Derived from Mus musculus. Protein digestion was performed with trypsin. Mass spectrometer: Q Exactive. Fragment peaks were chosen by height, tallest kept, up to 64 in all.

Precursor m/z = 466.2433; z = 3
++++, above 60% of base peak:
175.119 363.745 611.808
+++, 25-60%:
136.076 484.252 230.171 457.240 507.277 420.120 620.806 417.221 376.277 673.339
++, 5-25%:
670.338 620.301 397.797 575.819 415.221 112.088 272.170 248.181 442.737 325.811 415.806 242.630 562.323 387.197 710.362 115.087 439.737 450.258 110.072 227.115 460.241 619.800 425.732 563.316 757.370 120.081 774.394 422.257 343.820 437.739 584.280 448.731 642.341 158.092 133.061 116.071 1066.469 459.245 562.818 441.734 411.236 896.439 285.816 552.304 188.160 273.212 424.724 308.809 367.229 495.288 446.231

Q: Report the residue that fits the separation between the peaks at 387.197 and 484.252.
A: The gap is 97.055, which matches proline (P), residue mass 97.053.

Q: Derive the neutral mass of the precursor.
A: 1395.708 Da, i.e. (m/z − 1.00728) × 3.

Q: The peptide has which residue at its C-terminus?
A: Arginine (R).

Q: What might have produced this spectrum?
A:
* (+229.16)-GYGYSRPPDR [99%]

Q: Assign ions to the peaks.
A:
112.088 → imm R-NH3
136.076 → imm Y
158.092 → y1-NH3
175.119 → y1
230.171 → cleaved tag
242.630 → y4++
387.197 → y3
422.257 → a2
448.731 → b6-NH3++
450.258 → b2
457.240 → b6++
460.241 → precursor-H2O+++
484.252 → y4
507.277 → b3
611.808 → b9++
642.341 → a4
670.338 → b4
710.362 → y6-NH3
757.370 → b5
896.439 → b6-NH3

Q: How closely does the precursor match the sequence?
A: With a calculated m/z of 466.2439, the error comes to -1.2 ppm.

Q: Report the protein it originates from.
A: Serine hydrolase BPHL (Bphl, Q8R164), residues 98 to 107.

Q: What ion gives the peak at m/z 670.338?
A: What appears at m/z 670.338 is b4, namely the first 4 residues (GYGY), charge 1+.

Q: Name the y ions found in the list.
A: y1, y3 and y4.